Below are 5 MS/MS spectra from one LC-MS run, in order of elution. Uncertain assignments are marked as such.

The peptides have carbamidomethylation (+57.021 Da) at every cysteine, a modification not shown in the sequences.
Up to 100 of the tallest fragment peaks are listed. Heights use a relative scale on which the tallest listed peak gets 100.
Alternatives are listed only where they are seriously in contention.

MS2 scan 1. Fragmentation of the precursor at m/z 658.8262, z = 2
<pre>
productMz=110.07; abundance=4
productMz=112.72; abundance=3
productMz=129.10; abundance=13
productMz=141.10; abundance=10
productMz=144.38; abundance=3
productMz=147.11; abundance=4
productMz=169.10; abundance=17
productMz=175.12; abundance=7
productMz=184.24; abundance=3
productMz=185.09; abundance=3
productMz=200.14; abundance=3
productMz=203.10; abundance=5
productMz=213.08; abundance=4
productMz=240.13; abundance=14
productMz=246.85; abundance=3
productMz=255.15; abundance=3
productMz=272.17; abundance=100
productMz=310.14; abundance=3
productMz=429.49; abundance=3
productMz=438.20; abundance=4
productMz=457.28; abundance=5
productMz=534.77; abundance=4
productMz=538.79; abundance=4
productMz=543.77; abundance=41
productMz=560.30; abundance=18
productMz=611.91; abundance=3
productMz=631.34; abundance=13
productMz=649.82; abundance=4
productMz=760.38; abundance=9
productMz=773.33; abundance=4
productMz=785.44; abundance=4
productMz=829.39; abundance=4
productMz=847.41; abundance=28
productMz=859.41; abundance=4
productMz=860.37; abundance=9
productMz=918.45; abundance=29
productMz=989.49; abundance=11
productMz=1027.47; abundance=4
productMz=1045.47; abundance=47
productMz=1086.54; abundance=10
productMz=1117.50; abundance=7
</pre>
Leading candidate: KATGVSAEDADPR, probability 99%
Modifications: none; Chemical formula: C53H89N17O22; Source protein: Oxidation resistance protein 1 (Oxr1, Q4KMM3)
Fragment assignments:
* 175.12 = y1
* 272.17 = y2
* 773.33 = y7
* 860.37 = y8
* 1117.50 = y11
* 200.14 = b2
* 457.28 = b5
* 859.41 = b9
* 1045.47 = b11
* 255.15 = y2-17
* 1027.47 = b11-18
* 649.82 = parent-18^2
* 185.09 = internal DP-28
* 213.08 = internal DP

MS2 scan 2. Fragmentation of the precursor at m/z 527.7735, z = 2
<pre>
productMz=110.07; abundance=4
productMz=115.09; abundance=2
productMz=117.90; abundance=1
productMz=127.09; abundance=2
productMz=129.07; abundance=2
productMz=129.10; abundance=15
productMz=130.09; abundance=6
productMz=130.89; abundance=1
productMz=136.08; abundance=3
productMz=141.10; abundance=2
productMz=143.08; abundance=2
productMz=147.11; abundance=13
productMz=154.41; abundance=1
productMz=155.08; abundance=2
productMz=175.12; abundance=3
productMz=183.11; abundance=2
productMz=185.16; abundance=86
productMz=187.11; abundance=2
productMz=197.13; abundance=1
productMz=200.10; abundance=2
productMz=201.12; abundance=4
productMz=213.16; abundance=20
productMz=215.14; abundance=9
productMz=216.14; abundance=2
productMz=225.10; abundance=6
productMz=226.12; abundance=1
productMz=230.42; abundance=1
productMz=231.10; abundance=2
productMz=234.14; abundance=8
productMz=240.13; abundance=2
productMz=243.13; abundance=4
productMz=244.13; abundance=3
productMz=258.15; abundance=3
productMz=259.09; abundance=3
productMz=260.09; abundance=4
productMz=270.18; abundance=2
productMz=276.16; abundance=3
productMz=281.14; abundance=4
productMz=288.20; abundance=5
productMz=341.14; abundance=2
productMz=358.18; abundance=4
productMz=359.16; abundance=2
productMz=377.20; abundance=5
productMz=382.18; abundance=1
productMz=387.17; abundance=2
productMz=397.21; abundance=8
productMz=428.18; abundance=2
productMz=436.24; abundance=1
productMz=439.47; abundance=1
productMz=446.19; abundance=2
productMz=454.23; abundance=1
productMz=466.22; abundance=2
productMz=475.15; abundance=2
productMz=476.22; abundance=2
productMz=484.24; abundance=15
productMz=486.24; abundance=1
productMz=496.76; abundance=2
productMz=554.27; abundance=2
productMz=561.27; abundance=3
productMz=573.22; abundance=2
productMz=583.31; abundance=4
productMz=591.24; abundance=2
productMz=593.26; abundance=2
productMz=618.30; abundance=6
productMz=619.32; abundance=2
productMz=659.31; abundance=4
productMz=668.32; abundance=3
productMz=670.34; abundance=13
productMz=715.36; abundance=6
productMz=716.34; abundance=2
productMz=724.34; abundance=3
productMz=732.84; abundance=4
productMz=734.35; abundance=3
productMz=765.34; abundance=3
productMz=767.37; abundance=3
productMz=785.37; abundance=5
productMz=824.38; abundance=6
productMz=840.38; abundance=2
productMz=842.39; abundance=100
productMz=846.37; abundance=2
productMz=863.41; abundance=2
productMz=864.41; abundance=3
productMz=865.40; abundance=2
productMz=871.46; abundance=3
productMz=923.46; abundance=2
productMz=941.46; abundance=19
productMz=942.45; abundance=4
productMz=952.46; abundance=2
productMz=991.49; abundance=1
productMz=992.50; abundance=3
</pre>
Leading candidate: LVGDSVSYSK, probability 99%
Modifications: none; Chemical formula: C46H75N11O17; Source protein: Sodium-dependent phosphate transporter 2 (Slc20a2, Q80UP8)
Fragment assignments:
* 147.11 = y1
* 234.14 = y2
* 397.21 = y3
* 484.24 = y4
* 583.31 = y5
* 670.34 = y6
* 785.37 = y7
* 842.39 = y8
* 941.46 = y9
* 213.16 = b2
* 270.18 = b3
* 129.10 = y1-18
* 130.09 = y1-17
* 466.22 = y4-18
* 824.38 = y8-18
* 454.23 = b5-18
* 185.16 = a2
* 187.11 = internal SV
* 260.09 = internal GDS
* 359.16 = internal VGDS
* 136.08 = Imm-Y

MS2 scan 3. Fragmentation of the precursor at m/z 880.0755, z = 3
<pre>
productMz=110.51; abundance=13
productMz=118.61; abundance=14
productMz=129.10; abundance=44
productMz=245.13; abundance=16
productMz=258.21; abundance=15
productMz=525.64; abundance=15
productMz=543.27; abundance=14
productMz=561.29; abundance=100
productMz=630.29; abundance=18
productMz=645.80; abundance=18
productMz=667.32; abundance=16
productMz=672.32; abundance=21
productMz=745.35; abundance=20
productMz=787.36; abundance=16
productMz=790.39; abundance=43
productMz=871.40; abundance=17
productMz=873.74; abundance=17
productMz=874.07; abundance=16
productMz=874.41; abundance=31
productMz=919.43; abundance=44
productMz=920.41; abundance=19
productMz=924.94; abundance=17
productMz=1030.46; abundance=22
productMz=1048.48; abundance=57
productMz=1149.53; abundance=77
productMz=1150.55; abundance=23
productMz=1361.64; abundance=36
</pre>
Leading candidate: KKPFMLDEEGDAQTEETQPSETK, probability 90%
Modifications: none; Chemical formula: C111H176N28O44S; Source protein: Eukaryotic translation initiation factor 2 subunit 2 (Eif2s2, Q99L45)
Fragment assignments:
* 561.29 = y5
* 790.39 = y7
* 919.43 = y8
* 1048.48 = y9
* 1149.53 = y10
* 129.10 = b2^2
* 645.80 = b11^2
* 1361.64 = b12
* 745.35 = b13^2
* 543.27 = y5-18
* 672.32 = y6-17
* 1030.46 = y9-18
* 630.29 = y11-18^2
* 787.36 = b14-17^2
* 874.07 = parent-18^3
* 874.41 = parent-17^3
* 245.13 = internal PF

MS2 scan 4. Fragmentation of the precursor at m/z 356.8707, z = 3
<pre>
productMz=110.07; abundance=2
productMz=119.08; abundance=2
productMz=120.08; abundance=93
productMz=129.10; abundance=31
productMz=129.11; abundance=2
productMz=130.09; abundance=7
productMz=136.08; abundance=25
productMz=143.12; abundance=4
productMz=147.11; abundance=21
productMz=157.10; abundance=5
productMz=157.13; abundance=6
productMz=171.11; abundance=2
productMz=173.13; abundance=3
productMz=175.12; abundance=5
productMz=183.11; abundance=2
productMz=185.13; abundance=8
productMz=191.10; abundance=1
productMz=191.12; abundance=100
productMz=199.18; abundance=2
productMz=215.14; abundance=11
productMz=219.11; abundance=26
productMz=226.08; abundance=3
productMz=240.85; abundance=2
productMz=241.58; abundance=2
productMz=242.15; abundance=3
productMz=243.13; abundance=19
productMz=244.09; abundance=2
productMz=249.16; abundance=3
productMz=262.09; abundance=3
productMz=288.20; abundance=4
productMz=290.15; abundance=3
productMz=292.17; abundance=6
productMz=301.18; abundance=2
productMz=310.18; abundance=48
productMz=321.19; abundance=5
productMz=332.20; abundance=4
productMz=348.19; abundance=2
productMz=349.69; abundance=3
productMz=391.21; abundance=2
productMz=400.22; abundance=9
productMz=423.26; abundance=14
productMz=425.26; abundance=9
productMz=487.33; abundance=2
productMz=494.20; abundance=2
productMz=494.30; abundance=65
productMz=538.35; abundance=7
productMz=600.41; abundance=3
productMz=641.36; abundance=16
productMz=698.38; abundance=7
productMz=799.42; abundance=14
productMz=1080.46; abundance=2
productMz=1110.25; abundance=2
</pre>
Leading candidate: LGVTCIHIR, probability 90%; LANQFAIYK isolated at M+1, probability 5%
Another sequence also explains some of the peaks.
Modifications: only the fixed ones; Chemical formula: C46H81N15O12S; Source protein: Magnesium-dependent phosphatase 1 (Mdp1, Q9D967)
Fragment assignments for the first candidate:
* 175.12 = y1
* 288.20 = y2
* 425.26 = y3
* 538.35 = y4
* 698.38 = y5
* 349.69 = y5^2
* 799.42 = y6
* 400.22 = y6^2
* 171.11 = b2
* 391.21 = b7^2
* 143.12 = a2
* 110.07 = Imm-H
* 129.11 = Imm-R

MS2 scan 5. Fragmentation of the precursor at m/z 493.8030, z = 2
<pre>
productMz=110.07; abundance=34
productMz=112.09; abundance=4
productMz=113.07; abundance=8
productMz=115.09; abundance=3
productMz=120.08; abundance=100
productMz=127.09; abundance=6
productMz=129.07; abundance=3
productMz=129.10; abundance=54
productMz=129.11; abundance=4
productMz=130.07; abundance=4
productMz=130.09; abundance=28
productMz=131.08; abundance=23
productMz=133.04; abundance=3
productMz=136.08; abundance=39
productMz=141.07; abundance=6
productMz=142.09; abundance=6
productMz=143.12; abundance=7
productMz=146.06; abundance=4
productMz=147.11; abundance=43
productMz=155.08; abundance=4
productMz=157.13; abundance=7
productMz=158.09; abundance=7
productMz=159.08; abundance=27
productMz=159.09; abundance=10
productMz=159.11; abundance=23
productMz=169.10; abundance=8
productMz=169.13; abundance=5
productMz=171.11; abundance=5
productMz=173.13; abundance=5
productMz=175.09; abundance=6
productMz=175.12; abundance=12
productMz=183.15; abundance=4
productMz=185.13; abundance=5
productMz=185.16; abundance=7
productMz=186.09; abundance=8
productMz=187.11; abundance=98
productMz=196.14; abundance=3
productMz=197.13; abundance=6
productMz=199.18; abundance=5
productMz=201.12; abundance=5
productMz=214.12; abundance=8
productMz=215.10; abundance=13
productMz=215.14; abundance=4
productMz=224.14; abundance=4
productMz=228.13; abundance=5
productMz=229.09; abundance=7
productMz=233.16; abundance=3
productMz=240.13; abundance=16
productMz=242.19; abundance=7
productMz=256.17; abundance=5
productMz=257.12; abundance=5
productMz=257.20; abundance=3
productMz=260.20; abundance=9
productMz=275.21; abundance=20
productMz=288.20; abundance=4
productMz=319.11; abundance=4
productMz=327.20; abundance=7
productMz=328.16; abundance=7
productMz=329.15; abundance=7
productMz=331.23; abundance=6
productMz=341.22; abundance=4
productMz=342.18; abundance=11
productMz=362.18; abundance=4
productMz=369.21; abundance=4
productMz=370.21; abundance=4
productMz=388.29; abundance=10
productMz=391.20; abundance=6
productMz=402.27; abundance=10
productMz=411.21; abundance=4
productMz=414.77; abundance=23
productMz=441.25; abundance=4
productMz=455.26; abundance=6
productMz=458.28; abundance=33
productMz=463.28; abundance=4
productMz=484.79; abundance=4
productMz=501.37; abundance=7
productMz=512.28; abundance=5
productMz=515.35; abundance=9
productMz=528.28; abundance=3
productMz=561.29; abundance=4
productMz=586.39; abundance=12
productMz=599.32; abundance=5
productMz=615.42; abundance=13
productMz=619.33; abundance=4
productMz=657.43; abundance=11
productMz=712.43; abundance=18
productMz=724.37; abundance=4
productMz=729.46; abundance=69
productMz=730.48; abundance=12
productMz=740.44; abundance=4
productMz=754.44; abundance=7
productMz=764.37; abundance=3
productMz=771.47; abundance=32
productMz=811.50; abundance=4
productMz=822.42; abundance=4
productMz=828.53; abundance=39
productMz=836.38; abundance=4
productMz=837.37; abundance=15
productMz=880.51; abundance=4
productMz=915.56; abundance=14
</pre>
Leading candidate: AEERILKK, probability 70%
Fragment assignments:
* 147.11 = y1
* 275.21 = y2
* 388.29 = y3
* 501.37 = y4
* 915.56 = y7
* 458.28 = y7^2
* 599.32 = b5
* 129.10 = y1-18
* 130.09 = y1-17
* 257.20 = y2-18
* 484.79 = parent-18^2
* 112.09 = Imm-R-17
* 129.11 = Imm-R
Looks chimeric with: DVNAAIAAIK (2+), giving b2 215.10, y2 260.20, b3 329.15, y3 331.23, y4 402.27, y5 515.35, y6 586.39, y7 657.43, y8 771.47

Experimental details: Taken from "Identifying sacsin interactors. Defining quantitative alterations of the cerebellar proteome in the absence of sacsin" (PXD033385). The study covers Homo sapiens and Mus musculus. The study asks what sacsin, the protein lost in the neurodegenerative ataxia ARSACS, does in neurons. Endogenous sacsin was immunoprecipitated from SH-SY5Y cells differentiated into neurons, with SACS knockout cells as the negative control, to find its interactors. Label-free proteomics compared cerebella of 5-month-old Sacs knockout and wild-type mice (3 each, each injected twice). Mouse cerebellum lysed in 8 M urea, in-solution trypsin digestion, label-free nLC-ESI-MS/MS on Orbitrap Exploris 480; sacsin immunoprecipitation eluates from differentiated SH-SY5Y cells analysed on Q Exactive HF. Conditions of this sample: strain: C57BL/6; material: cerebellum; genotype: Sacs knockout; extract: whole tissue lysate (8 M urea); method: Orbitrap Exploris 480. Protease for the digest: trypsin. Fragment ions were generated by HCD.